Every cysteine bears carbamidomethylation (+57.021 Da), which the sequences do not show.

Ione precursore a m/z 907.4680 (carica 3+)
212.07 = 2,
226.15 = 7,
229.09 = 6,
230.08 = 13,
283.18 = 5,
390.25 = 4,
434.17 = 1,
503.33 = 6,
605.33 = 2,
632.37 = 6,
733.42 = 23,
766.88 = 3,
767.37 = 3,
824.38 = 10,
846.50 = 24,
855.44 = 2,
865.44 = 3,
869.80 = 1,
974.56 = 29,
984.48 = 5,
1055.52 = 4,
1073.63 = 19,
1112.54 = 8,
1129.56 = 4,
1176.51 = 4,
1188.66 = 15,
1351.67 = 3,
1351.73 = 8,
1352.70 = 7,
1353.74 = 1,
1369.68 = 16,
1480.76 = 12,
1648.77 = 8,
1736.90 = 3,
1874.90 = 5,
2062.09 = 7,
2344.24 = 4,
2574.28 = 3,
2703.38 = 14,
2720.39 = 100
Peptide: DNFGPKPVEAGKEYDVQITEISRK (confidence 0.99)
Modifications: none
Elemental formula: C120H190N32O40
Monoisotopic mass: 2719.3817 Da
Error: +0.2 ppm
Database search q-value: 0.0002
Species: Nitrososphaera viennensis
Measured neutral mass: 2719.382 Da
Assigned peaks:
212.07 = 2 = b2-H2O+,
226.15 = 7 = internal-PK,
229.09 = 6 = ?,
230.08 = 13 = b2+,
283.18 = 5 = internal-GPK,
390.25 = 4 = y3+,
434.17 = 1 = b4+,
503.33 = 6 = y4+,
605.33 = 2 = ?,
632.37 = 6 = y5+,
733.42 = 23 = y6+,
766.88 = 3 = b14++,
767.37 = 3 = ?,
824.38 = 10 = b15++,
846.50 = 24 = y7+,
855.44 = 2 = b8+,
865.44 = 3 = ?,
869.80 = 1 = ?,
974.56 = 29 = y8+,
984.48 = 5 = b9+,
1055.52 = 4 = b10+,
1073.63 = 19 = y9+,
1112.54 = 8 = b11+,
1129.56 = 4 = ?,
1176.51 = 4 = ?,
1188.66 = 15 = y10+,
1351.67 = 3 = b13-H2O+,
1351.73 = 8 = y11+,
1352.70 = 7 = ?,
1353.74 = 1 = ?,
1369.68 = 16 = b13+,
1480.76 = 12 = y12+,
1648.77 = 8 = ?,
1736.90 = 3 = y15+,
1874.90 = 5 = b17+,
2062.09 = 7 = y18+,
2344.24 = 4 = y21+,
2574.28 = 3 = b23+,
2703.38 = 14 = ?,
2720.39 = 100 = prec+

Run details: The biological source of the sample is Nitrososphaera viennensis EN76. Sample conditions: strain: EN76; material: cells; treatment: copper limitation (TETA chelator); time: 13 days; extract: TRIzol protein extract. Protease used: trypsin. Instrument | Q Exactive Plus. Multiply charged fragments may be listed at their singly charged m/z, since the data were charge-deconvoluted.